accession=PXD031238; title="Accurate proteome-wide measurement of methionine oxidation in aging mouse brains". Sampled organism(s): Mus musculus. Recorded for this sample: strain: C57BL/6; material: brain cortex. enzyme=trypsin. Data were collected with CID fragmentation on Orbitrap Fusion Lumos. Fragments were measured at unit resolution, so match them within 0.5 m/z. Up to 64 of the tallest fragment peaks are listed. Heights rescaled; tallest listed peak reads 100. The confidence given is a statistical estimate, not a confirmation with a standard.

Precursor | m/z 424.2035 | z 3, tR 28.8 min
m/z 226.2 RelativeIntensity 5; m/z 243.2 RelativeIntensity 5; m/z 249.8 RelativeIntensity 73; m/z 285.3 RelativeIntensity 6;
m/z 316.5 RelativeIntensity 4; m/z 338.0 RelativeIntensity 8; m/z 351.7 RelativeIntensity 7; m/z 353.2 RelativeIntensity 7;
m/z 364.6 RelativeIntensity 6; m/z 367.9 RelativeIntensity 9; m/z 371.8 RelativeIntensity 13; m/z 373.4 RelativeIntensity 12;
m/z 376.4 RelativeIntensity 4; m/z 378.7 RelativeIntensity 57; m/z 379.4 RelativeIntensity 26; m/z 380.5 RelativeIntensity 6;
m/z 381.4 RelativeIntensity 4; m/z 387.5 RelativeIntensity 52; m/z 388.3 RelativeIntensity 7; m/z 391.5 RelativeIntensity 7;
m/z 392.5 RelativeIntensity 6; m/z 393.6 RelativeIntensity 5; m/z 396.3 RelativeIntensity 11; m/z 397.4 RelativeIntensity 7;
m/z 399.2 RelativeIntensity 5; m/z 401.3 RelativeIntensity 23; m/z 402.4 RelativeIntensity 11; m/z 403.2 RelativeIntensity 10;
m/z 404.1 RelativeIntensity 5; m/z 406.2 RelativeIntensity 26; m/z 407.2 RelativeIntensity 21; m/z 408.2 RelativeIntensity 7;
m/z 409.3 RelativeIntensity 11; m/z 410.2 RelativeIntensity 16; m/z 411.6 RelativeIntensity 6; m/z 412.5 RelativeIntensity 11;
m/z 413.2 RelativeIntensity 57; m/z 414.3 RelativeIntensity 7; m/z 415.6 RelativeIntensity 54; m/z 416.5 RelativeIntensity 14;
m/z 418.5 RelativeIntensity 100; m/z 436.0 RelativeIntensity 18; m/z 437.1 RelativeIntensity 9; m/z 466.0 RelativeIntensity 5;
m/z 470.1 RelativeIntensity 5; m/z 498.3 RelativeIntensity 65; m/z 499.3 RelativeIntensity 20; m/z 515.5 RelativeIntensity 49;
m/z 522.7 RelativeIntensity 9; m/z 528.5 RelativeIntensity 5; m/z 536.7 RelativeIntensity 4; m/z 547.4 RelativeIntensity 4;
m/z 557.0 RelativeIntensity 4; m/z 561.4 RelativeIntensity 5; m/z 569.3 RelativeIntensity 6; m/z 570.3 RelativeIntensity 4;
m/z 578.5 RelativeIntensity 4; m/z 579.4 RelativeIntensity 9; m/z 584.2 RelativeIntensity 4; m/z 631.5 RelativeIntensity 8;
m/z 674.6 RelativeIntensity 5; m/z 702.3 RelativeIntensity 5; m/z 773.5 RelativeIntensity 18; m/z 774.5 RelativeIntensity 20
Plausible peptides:
* NTHWYAPPER - 95%
Elemental formula: C58H79N17O16; Bonds covered: 4 of 9; Source protein: Claudin domain-containing protein 1 (Cldnd1, Q9CQX5); Position in protein: 87-96; Taxon: Mus musculus; Neutral mass: 1269.589 Da; Order taken from the database: N1-H3, W4-Y5, P8-R10
Peak labels:
* 249.8 = y4²⁺
* 285.3 = y5²⁺
* 351.7 = b5²⁺
* 353.2 = b3
* 387.5 = b6²⁺
* 401.3 = y3
* 418.5 = precursor-H2O³⁺
* 436.0 = b7²⁺
* 498.3 = y4
* 499.3 = y4 iso1
* 569.3 = y5
* 702.3 = b5
* 773.5 = b6